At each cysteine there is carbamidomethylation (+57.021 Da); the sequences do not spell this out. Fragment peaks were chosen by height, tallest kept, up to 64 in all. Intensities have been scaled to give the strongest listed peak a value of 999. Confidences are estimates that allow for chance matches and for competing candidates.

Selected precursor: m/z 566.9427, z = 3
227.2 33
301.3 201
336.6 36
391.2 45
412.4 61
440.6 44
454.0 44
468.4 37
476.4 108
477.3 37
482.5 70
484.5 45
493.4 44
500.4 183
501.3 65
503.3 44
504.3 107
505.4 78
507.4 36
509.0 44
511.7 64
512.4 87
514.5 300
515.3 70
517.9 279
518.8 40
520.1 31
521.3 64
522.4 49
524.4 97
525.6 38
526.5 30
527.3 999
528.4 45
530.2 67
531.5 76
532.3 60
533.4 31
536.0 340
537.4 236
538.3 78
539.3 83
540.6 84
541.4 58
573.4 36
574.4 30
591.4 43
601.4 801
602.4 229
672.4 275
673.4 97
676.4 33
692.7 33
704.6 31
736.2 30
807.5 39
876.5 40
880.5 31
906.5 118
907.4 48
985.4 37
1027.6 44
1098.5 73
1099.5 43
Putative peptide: LHFFMM(+15.99)GFAPLTS(+27.99)R
Confidence in the match: likely, 80%
Could also be: LHFFM(+15.99)MGFAPLTS(+27.99)R - unlikely, 5%; something unlisted - unlikely, 15%
Same sequence; the site is what is uncertain.
Observed mass: 1697.806 Da
Assignments under the best match: b4-H2O (527.3), y5 (601.4), b8++ (514.5), y6 (672.4), y5 isotope (602.4), y5++ (301.3), y4 (504.3), y6 isotope (673.4), y9++ (512.4), b9 (1098.5), b4-H2O isotope (528.4), y3 (391.2), b8 (1027.6), b9 isotope (1099.5), y8 (876.5), b5 (676.4), b7 (880.5)

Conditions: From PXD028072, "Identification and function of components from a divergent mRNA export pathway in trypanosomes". The sample originates from Trypanosoma cruzi Dm28c. Conditions of this sample: strain: Dm28c; treatment: pull-down bait TcSub2. Protein digestion was performed with trypsin. Mass spectrometer used: LTQ Orbitrap XL ETD. Expect fragment mass errors of up to 0.5 m/z.